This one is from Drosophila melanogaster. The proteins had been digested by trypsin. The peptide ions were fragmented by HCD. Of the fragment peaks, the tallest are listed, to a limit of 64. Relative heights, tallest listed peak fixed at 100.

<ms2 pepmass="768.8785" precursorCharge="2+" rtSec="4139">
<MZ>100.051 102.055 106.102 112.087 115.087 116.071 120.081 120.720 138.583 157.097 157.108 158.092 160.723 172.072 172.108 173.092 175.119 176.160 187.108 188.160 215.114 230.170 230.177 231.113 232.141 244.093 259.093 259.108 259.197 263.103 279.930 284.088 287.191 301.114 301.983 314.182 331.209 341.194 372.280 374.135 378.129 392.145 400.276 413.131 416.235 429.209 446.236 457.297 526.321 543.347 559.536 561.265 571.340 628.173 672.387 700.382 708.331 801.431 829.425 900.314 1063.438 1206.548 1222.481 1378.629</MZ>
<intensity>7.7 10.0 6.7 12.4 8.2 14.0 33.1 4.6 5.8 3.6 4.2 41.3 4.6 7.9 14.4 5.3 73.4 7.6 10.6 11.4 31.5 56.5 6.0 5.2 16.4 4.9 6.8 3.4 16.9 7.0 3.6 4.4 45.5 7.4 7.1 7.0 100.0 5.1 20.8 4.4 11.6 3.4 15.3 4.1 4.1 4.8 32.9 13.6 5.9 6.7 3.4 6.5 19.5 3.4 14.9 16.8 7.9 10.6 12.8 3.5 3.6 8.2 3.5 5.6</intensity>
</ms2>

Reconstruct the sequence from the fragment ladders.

Precursor record: m/z 768.8785 | charge 2+ | neutral mass 1535.742 Da.

y ladder from the C-terminus, baseline water + proton = 19.018:
y1 175.119: +156.101 = R
y2 232.141: +57.022 = G
y3 331.209: +99.068 = V
y4 446.236: +115.027 = D
y5 561.265: +115.029 = D
y6 708.331: +147.066 = F
How far from the last y ion to MH+? 828.42 = a gap that this step does not resolve

The b series goes from the N-terminus, and its starting value is a proton (1.007):
b1 287.191: +286.184 = G with the terminal +229.16
b2 400.276: +113.085 = L/I
b3 457.297: +57.021 = G
b4 571.340: +114.043 = N
b5 700.382: +129.042 = E
b6 829.425: +129.043 = E
b 1206.548: +377.123 = a gap that this step does not resolve
Remaining mass between the last b ion and MH+ - H2O: 312.19 = a mass that would fit R + R

Calculated mass 1535.742 Da; matched peptide (tmt)-GIGNEEFDDVGR. The steps do not tell L from I, so the letters chosen there are not shown by the ladders.

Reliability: 0.99
Matched peaks:
175.119: y1
232.141: y2
331.209: y3
446.236: y4
561.265: y5
708.331: y6
287.191: b1
400.276: b2
457.297: b3
571.340: b4
700.382: b5
829.425: b6
1206.548: b9
157.108: y1-H2O
158.092: y1-NH3
215.114: y2-NH3
314.182: y3-NH3
429.209: y4-NH3
1063.438: y9-NH3
259.197: a1
372.280: a2
543.347: a4
672.387: a5
801.431: a6
157.097: int. VG
172.072: int. GN
244.093: int. NE
259.093: int. EE
263.103: int. FD
301.114: int. GNE
374.135: int. EFD-H2O
378.129: int. FDD
392.145: int. EFD
102.055: imm(E)
112.087: imm(R-NH3)
120.081: imm(F)
230.170: intact tag